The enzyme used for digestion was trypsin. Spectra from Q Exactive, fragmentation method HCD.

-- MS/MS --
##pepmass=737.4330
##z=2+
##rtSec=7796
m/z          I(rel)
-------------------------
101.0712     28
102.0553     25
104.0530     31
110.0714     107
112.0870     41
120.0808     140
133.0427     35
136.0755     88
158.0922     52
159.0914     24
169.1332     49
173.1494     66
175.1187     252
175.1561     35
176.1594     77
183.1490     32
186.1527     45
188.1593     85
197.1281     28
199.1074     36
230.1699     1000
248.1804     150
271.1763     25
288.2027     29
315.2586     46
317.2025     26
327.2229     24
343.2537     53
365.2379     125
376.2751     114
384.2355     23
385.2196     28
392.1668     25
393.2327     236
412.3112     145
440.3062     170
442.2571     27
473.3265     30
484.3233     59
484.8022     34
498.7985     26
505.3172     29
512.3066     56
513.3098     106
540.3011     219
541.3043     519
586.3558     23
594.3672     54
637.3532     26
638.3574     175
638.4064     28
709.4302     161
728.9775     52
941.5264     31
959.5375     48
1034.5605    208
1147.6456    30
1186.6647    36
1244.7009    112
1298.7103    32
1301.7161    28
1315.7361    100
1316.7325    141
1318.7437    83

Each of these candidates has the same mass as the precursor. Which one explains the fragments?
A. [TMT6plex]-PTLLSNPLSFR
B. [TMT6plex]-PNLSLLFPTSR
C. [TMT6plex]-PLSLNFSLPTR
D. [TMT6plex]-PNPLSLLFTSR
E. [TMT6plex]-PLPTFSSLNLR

Choice E, [TMT6plex]-PLPTFSSLNLR.

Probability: 0.99
What each peak is: [(175.1187, "y1"), (288.2027, "y2"), (1034.5605, "y9"), (1147.6456, "y10"), (327.2229, "b1"), (440.3062, "b2"), (638.4064, "b4"), (959.5375, "b7"), (1186.6647, "b9"), (158.0922, "y1-NH3"), (271.1763, "y2-NH3"), (384.2355, "y3-H2O"), (385.2196, "y3-NH3"), (941.5264, "b7-H2O"), (412.3112, "a2"), (112.0870, "imm. R-NH3"), (120.0808, "imm. F"), (230.1699, "tag ion")]